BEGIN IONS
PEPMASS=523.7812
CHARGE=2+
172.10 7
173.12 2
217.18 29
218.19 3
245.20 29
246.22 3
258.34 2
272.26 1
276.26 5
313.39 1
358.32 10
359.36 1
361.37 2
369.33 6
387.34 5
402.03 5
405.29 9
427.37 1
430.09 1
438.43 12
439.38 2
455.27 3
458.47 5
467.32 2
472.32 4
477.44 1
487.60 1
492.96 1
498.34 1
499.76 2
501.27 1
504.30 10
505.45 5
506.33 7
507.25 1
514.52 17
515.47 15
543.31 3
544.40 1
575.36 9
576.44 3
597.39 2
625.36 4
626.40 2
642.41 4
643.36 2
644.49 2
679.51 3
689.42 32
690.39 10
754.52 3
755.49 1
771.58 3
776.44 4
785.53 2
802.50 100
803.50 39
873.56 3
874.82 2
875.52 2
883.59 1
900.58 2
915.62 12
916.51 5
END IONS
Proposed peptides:
#1 MLLNAVEEK - 99%
Molecular formula: C45H79N11O15S; Theoretical neutral mass: 1045.5478 Da; Error: +0.1 ppm; Backbone bonds with an ion: 8 of 8; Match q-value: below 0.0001; Residues the ladder does not order: none
Fragment assignments: a2 217.18 | b2 245.20 | y2 276.26 | b3 358.32 | b3+i 359.36 | y3-18 387.34 | y3 405.29 | b4-17 455.27 | y8^2 458.47 | b4 472.32 | y4 504.30 | b5 543.31 | b5+i 544.40 | y5 575.36 | y5+i 576.44 | b6-17 625.36 | b6-17+i 626.40 | b6 642.41 | b6+i 643.36 | y6 689.42 | y6+i 690.39 | b7-17 754.52 | b7-17+i 755.49 | b7 771.58 | y7 802.50 | y7+i 803.50 | b8 900.58 | y8 915.62 | y8+i 916.51

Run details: Species in the dataset: Bathymodiolus thermophilus and Bathymodiolus azoricus. Recorded for this sample: material: gill tissue. Proteins were subjected to digestion with trypsin. Fragments were measured at unit resolution, so match them within 0.5 m/z.